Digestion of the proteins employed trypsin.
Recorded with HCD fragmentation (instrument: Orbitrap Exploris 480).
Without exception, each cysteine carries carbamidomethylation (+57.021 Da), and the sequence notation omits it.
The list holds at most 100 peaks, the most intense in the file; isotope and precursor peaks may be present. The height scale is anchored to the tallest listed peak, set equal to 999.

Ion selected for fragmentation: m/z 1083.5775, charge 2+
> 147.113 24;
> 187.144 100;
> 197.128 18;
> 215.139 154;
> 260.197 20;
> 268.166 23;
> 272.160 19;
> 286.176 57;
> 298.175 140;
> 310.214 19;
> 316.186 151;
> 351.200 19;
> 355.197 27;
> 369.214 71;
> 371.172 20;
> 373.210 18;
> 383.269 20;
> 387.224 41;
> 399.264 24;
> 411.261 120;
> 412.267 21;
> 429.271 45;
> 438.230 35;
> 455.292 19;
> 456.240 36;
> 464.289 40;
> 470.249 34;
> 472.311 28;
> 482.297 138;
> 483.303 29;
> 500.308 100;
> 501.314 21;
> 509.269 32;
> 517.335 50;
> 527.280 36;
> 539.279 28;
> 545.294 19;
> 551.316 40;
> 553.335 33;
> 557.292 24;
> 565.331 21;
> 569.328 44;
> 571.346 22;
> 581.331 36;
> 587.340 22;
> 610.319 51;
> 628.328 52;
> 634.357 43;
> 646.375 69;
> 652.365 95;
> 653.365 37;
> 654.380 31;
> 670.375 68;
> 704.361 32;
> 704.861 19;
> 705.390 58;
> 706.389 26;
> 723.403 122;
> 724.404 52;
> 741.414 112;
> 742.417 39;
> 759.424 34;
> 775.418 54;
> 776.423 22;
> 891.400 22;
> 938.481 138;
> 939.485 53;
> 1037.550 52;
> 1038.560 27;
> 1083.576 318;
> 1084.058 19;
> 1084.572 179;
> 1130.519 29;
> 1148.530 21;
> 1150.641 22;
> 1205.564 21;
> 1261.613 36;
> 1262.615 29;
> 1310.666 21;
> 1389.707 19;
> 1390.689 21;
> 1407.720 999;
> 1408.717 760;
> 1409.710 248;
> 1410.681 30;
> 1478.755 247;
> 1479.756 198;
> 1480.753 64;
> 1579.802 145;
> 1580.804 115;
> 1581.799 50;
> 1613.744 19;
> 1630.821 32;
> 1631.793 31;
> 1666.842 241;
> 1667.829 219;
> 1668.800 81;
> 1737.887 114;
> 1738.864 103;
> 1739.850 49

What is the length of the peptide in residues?
Residue count: 20.

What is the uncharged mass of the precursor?
The expression (m/z − 1.00728) × 2 evaluates to 2165.140 Da.

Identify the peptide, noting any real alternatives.
TLTLASTAPCLVYEEGSLIK - 0.99

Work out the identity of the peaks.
[(1407.720, "y12"), (1408.717, "y12 iso1"), (1083.576, "p²⁺"), (1409.710, "y12 iso2"), (1478.755, "y13"), (1666.842, "y15"), (1479.756, "y13 iso1"), (215.139, "b2"), (316.186, "b3"), (1579.802, "y14"), (298.175, "b3-H2O"), (938.481, "y8"), (482.297, "b5-H2O"), (411.261, "b4-H2O"), (1580.804, "y14 iso1"), (1737.887, "y16"), (741.414, "b8-H2O"), (187.144, "a2"), (500.308, "b5"), (646.375, "y6"), (670.375, "b7-H2O"), (1480.753, "y13 iso2"), (286.176, "internal-TLA"), (775.418, "y7"), (939.485, "y8 iso1"), (1037.550, "y9"), (517.335, "y5"), (1581.799, "y14 iso2"), (429.271, "b4"), (569.328, "b6-H2O"), (742.417, "b8-H2O iso1"), (759.424, "b8"), (704.361, "y12²⁺"), (1631.793, "b15-H2O"), (483.303, "b5-H2O iso1"), (472.311, "a5"), (1038.560, "y9 iso1"), (147.113, "y1"), (268.166, "internal-TLA-H2O"), (587.340, "b6"), (776.423, "y7 iso1"), (1150.641, "y10"), (1310.666, "y11"), (501.314, "b5 iso1"), (1390.689, "y12-NH3"), (412.267, "b4-H2O iso1"), (260.197, "y2"), (371.172, "internal-PCL"), (272.160, "internal-LAS"), (1389.707, "y12-H2O"), (704.861, "y12²⁺ iso1"), (197.128, "b2-H2O"), (373.210, "internal-TLAS")]

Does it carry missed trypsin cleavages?
No, none.

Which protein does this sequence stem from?
Ribonuclease E (rne, Q1MIH4, Rhizobium johnstonii), residues 374 to 393; the same sequence is also encoded elsewhere (other genes: 2).

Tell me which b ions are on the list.
b2, b3, b4, b5, b6 and b8.

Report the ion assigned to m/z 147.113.
Peak at m/z 147.113, assigned y1: the last residue (K), charge 1+.